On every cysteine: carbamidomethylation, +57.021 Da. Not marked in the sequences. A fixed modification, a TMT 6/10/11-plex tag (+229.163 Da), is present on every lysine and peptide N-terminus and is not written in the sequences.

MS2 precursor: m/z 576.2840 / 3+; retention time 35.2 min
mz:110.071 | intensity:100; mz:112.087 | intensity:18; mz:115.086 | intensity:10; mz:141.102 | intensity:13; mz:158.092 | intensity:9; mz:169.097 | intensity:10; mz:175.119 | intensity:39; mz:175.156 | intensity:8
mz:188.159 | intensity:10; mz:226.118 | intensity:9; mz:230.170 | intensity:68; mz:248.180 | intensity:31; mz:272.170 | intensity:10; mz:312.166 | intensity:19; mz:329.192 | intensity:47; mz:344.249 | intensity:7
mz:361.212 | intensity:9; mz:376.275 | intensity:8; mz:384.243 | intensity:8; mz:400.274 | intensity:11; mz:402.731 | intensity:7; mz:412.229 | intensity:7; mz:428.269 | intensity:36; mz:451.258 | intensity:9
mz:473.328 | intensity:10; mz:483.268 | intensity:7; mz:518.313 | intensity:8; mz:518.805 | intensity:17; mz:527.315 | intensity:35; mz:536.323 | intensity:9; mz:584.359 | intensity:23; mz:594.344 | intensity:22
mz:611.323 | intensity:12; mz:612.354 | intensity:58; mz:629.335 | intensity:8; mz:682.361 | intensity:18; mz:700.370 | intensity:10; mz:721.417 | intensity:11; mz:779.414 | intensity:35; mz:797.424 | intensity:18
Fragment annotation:
  175.119 y1 +R
  329.192 y3 +PG
  629.335 y7
  700.370 y8 +A
  797.424 y9 +P
  428.269 b2 +PT
  612.354 b4 +PS
  158.092 y1-17
  312.166 y3-17
  412.229 y4-18
  483.268 y5-18
  611.323 y7-18
  682.361 y8-18
  779.414 y9-18
  594.344 b4-18
  400.274 a2
  584.359 a4
  141.102 internal PA-28
  169.097 internal PA
  226.118 internal PAG
  110.071 imm. H
  112.087 imm. R-17
  230.170 whole tag
Possible peptides:
1. PTPSHT[+79.9663]PAGAATPGR | low, 55%
2. PTPSHTPAGAAT[+79.9663]PGR | low, 40%
Too few site-determining ions to place the modification firmly.
From protein: Splicing factor 3B subunit 1 (SF3B1, O75533)
Position in protein: 256-270
Species: Homo sapiens
Measured neutral mass: 1725.830 Da

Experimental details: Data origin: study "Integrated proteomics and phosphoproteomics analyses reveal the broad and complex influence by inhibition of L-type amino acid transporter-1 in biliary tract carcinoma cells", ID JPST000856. Biological source: Homo sapiens. Digestion enzyme: trypsin. Analysis was carried out on Q Exactive.